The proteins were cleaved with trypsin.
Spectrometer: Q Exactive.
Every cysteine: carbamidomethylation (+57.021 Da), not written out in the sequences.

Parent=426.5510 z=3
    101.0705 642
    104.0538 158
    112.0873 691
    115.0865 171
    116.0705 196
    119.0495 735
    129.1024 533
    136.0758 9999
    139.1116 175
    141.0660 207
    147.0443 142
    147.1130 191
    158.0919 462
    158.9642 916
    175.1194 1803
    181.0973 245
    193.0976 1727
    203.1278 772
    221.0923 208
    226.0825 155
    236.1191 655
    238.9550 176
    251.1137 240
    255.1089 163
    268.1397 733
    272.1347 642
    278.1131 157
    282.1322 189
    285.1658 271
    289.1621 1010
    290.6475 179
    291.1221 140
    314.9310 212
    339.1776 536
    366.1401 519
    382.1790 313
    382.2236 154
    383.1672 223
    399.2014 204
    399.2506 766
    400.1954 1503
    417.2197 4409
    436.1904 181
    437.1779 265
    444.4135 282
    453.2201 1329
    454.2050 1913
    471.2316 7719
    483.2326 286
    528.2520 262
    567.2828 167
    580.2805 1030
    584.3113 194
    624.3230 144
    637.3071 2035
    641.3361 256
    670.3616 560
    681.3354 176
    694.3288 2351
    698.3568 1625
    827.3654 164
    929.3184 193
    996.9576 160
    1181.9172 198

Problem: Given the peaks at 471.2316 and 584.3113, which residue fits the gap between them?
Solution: The distance between the peaks is 113.0797, which fits the residue mass of leucine or isoleucine (L/I), 113.0841.

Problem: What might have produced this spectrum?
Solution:
#1 QRADLGGYQNR, 0.99

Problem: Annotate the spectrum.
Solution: a1 at 101.0705 | R-NH3 immonium at 112.0873 | Y immonium at 136.0758 | y1-NH3 at 158.0919 | y1 at 175.1194 | internal GY-CO at 193.0976 | internal GY at 221.0923 | b4++ at 236.1191 | b2-NH3 at 268.1397 | y2-NH3 at 272.1347 | internal GGY at 278.1131 | y4-NH3++ at 282.1322 | b2 at 285.1658 | y2 at 289.1621 | y4++ at 290.6475 | b3-NH3 at 339.1776 | y3-NH3 at 400.1954 | y3 at 417.2197 | b4-H2O at 453.2201 | b4-NH3 at 454.2050 | b4 at 471.2316 | b5-NH3 at 567.2828 | y4 at 580.2805 | b5 at 584.3113 | y5 at 637.3071 | b6 at 641.3361 | a7 at 670.3616 | b7-NH3 at 681.3354 | y6 at 694.3288 | b7 at 698.3568

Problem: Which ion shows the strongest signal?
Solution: The peak at m/z 136.0758 is assigned to Y immonium, which represents the immonium ion of tyrosine.

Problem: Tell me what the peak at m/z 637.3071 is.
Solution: m/z 637.3071 is due to y5, that is, the last 5 residues (GYQNR), charge 1+.

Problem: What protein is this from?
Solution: Flagellin (flaB, A0A0B7GSK7, Treponema phagedenis), residues 213 to 223; number of other genes with the same peptide: 1.